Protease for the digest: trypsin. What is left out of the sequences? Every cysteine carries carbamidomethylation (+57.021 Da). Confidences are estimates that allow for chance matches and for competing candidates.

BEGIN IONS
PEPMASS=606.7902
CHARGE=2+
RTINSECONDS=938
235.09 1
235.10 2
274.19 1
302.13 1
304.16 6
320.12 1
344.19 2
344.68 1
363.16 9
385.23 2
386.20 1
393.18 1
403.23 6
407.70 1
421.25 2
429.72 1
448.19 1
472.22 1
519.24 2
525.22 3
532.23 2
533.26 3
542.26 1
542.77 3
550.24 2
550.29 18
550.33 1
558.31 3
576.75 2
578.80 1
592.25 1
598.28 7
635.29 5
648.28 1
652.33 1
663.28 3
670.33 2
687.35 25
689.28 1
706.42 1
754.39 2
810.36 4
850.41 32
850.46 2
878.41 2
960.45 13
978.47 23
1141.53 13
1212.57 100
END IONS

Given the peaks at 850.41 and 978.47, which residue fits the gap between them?
The gap is 128.06, which matches glutamine (Q), residue mass 128.06.

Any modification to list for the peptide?
No, none.

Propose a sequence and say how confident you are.
AYQYHFVRE [secure, 99%]

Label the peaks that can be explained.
[(304.16, "y2"), (363.16, "b3"), (386.20, "y3-NH3"), (403.23, "y3"), (533.26, "b8²⁺"), (550.29, "y4"), (598.28, "prec-NH3²⁺"), (635.29, "a5"), (663.28, "b5"), (670.33, "y5-NH3"), (687.35, "y5"), (810.36, "b6"), (850.41, "y6"), (960.45, "y7-H2O"), (978.47, "y7"), (1141.53, "y8"), (1212.57, "prec")]

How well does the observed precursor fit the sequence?
The deviation from the calculated m/z of 606.7935 is -5.4 ppm.